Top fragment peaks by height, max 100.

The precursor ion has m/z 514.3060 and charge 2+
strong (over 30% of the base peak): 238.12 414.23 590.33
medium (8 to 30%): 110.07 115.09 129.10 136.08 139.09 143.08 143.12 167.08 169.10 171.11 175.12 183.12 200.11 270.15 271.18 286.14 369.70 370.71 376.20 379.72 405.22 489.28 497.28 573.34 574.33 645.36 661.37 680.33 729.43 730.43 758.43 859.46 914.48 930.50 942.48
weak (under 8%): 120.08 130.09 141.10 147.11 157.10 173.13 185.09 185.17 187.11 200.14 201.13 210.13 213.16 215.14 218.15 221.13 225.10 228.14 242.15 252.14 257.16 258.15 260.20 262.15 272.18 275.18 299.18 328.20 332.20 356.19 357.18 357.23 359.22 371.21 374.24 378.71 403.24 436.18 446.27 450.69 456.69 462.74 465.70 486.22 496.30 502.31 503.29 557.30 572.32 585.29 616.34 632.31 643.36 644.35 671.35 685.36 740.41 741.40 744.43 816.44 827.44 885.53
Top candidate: AAGVGVAVANAK [fairly confident]
PTMs: none | Monoisotopic mass: 1026.5822 Da | Backbone bonds with an ion: 10 of 11 | Source protein: Cof-type HAD-IIB family hydrolase (C122C_1973, A0A9Q3SY72) | Location: 235-246 | Observed mass: 1026.597 Da | Order not shown by the fragments: none
Identified fragments: 115.09 is a(2) | 129.10 is y(1)-H2O | 130.09 is y(1)-NH3 | 143.08 is b(2) | 147.11 is y(1) | 200.11 is b(3) | 200.14 is y(2)-H2O | 201.13 is y(2)-NH3 | 218.15 is y(2) | 271.18 is a(4) | 299.18 is b(4) | 328.20 is a(5) | 332.20 is y(3) | 356.19 is b(5) | 403.24 is y(4) | 502.31 is y(5) | 573.34 is y(6) | 729.43 is y(8) | 885.53 is y(10)
Apparently also in the isolation window: VADVAAEVQK/2 at m/z 515.29, with 171.11 is b(2) | 275.18 is y(2) | 286.14 is b(3) | 374.24 is y(3) | 503.29 is y(4) | 574.33 is y(5) | 645.36 is y(6) | 744.43 is y(7) | 859.46 is y(8) | 930.50 is y(9)

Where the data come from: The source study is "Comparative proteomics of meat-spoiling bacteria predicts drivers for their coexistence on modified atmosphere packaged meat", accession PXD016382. The sample: material: bacterial cells; medium: meat simulation medium; time: exponential growth phase. Proteolysis: trypsin. Spectra were acquired by HCD fragmentation; the instrument was Q Exactive HF-X.